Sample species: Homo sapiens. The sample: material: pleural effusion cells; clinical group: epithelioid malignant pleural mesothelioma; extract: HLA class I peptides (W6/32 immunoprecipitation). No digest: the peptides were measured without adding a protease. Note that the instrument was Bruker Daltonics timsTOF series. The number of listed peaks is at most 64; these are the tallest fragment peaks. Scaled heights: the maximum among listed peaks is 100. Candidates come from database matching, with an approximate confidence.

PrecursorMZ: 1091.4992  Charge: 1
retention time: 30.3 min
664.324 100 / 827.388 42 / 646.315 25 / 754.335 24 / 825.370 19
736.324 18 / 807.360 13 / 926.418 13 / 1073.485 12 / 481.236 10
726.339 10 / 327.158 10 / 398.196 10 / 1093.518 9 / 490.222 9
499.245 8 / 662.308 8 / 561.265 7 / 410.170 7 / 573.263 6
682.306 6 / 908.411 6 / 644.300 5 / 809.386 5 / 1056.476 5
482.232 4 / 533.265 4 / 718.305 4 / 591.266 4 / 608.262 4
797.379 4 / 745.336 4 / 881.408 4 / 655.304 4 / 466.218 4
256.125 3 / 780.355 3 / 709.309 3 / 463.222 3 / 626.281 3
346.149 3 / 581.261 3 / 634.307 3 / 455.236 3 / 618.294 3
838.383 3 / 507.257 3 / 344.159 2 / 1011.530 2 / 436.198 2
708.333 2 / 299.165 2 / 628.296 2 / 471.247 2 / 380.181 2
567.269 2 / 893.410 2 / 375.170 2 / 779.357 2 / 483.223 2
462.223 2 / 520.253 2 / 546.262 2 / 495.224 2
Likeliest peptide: YTYPTGAATF
Probability: 0.99
Mods: none
Elemental formula: C52H70N10O16
Monoisotopic mass: 1090.4971 Da
Precursor mass error: -4.8 ppm
Source protein: Zinc finger E-box-binding homeobox 2 (ZEB2, O60315)
Protein positions: 937-946
Precursor neutral mass: 1090.492 Da
Residues the ladder does not order: Y1-T2, G6-A7
Fragment ions: 256.13 (int. PTG), 327.16 (int. PTGA), 398.20 (int. PTGAA), 463.22 (int. TYPT), 499.25 (int. PTGAAT), 567.27 (y6), 608.26 (b5-H2O), 626.28 (b5), 646.32 (y7-H2O), 664.32 (y7), 726.34 (a7), 736.32 (b7-H2O), 754.34 (b7), 797.38 (a8), 807.36 (b8-H2O), 825.37 (b8), 827.39 (y8), 908.41 (b9-H2O), 926.42 (b9), 1073.49 (parent-H2O)